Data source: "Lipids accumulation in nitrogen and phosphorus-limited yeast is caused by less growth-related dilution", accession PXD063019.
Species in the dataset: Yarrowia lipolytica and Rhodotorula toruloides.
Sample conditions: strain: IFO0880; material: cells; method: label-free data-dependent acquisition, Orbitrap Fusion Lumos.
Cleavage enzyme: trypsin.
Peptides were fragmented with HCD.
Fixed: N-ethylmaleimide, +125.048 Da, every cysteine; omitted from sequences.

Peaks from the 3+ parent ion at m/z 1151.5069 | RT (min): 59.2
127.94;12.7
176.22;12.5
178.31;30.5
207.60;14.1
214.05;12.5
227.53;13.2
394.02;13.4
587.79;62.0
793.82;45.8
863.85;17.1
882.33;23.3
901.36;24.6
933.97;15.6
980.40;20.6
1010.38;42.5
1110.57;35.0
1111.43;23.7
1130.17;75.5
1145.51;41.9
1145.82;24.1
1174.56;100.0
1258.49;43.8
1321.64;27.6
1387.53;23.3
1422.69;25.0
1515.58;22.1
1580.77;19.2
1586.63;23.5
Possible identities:
1. [+42.0106]-SDDEQHQQTFEQASAGASATFPM[+15.9949]QCSALRK: high
Mods: acetylation on the N-terminus and oxidation on M23
Formula: C143H218N42O54S2
Intensity explained: 85%
Bond coverage: 13 of 29
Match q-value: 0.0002
Protein: Eukaryotic translation initiation factor 5A (AAT19DRAFT_10527, A0A2S9ZZ14)
Location: 2-31
Protein's organism: Rhodotorula toruloides
Precursor neutral mass: 3451.499 Da
Residues the ladder does not order: S1-Q7, S14-G16, P22-K30
Peak identities:
m/z 1174.56: y9
m/z 587.79: y9^2
m/z 1321.64: y10
m/z 1422.69: y11
m/z 1580.77: y13
m/z 882.33: b7
m/z 1010.38: b8
m/z 1111.43: b9
m/z 1258.49: b10
m/z 1387.53: b11
m/z 1515.58: b12
m/z 1586.63: b13
m/z 793.82: b13^2
m/z 901.36: b16^2
m/z 980.40: b18^2
m/z 1110.57: y9-64
m/z 863.85: b15-18^2
m/z 1130.17: precursor-64^3
m/z 1145.51: precursor-18^3
m/z 1145.82: precursor-17^3